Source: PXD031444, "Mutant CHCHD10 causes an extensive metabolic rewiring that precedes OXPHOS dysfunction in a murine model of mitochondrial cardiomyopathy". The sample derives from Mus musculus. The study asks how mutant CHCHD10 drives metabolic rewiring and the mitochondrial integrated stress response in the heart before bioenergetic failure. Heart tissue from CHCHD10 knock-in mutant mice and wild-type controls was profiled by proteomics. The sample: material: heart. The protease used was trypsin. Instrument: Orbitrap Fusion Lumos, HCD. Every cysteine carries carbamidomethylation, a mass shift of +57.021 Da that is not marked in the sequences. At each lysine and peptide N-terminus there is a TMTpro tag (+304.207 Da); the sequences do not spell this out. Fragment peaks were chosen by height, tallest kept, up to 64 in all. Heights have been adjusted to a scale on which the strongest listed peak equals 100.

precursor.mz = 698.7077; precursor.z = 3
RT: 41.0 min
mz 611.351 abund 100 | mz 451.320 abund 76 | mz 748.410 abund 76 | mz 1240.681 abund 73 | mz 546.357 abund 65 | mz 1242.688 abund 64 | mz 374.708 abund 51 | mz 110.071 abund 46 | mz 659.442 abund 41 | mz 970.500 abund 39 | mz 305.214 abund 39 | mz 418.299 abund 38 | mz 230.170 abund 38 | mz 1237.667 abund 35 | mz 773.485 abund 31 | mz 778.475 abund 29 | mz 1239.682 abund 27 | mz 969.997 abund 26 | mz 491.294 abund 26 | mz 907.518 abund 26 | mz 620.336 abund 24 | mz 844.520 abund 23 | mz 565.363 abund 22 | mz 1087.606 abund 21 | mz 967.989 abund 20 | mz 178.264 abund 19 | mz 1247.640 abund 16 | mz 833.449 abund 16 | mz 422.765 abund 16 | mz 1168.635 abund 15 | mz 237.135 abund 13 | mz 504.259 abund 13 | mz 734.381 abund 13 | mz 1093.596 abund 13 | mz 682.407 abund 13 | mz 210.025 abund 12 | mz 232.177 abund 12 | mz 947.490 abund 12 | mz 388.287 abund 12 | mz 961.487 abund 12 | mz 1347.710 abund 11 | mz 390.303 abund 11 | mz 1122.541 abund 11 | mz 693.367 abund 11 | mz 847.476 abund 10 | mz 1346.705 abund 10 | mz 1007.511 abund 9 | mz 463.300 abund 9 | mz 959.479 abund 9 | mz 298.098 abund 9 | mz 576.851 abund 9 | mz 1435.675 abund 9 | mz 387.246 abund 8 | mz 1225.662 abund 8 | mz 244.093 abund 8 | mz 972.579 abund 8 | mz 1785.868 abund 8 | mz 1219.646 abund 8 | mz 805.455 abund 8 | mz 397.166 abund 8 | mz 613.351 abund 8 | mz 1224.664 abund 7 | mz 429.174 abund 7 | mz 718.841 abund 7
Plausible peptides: {"LQINAQN(deam)CVHCK": "99%"}
PTMs: deamidation on N7 | Chemical formula: C76[13C]14H150N22[15N]4O26S2 | Bonds covered: 11 of 11 | Source protein: Electron transfer flavoprotein-ubiquinone oxidoreductase, mitochondrial (Etfdh, Q921G7) | Organism: Mus musculus | Observed mass: 2093.101 Da | Order not shown by the fragments: none
Fragment assignments:
mz 611.351 abund 100 "y2+" | mz 451.320 abund 76 "y1+" | mz 748.410 abund 76 "y3+" | mz 1240.681 abund 73 "?" | mz 546.357 abund 65 "b2+" | mz 1242.688 abund 64 "?" | mz 374.708 abund 51 "y3++" | mz 110.071 abund 46 "immonium H" | mz 659.442 abund 41 "b3+" | mz 970.500 abund 39 "?" | mz 305.214 abund 39 "whole tag" | mz 418.299 abund 38 "b1+" | mz 230.170 abund 38 "?" | mz 1237.667 abund 35 "?" | mz 773.485 abund 31 "b4+" | mz 778.475 abund 29 "?" | mz 1239.682 abund 27 "?" | mz 969.997 abund 26 "?" | mz 491.294 abund 26 "?" | mz 907.518 abund 26 "?" | mz 620.336 abund 24 "?" | mz 844.520 abund 23 "b5+" | mz 565.363 abund 22 "?" | mz 1087.606 abund 21 "b7+" | mz 967.989 abund 20 "?" | mz 178.264 abund 19 "?" | mz 1247.640 abund 16 "b8+" | mz 833.449 abund 16 "?" | mz 422.765 abund 16 "?" | mz 1168.635 abund 15 "?" | mz 237.135 abund 13 "int VH" | mz 504.259 abund 13 "y5++" | mz 734.381 abund 13 "?" | mz 1093.596 abund 13 "?" | mz 682.407 abund 13 "?" | mz 210.025 abund 12 "?" | mz 232.177 abund 12 "?" | mz 947.490 abund 12 "?" | mz 388.287 abund 12 "?" | mz 961.487 abund 12 "?" | mz 1347.710 abund 11 "b9+ isotope" | mz 390.303 abund 11 "a1+" | mz 1122.541 abund 11 "y6+" | mz 693.367 abund 11 "?" | mz 847.476 abund 10 "y4+" | mz 1346.705 abund 10 "b9+" | mz 1007.511 abund 9 "y5+" | mz 463.300 abund 9 "?" | mz 959.479 abund 9 "?" | mz 298.098 abund 9 "int HC" | mz 576.851 abund 9 "?" | mz 1435.675 abund 9 "y9+" | mz 387.246 abund 8 "?" | mz 1225.662 abund 8 "?" | mz 244.093 abund 8 "int QN(deam)" | mz 972.579 abund 8 "b6+" | mz 1785.868 abund 8 "?" | mz 1219.646 abund 8 "a8+" | mz 805.455 abund 8 "?" | mz 397.166 abund 8 "int CVH" | mz 613.351 abund 8 "?" | mz 1224.664 abund 7 "?" | mz 429.174 abund 7 "int NAQN(deam)" | mz 718.841 abund 7 "?"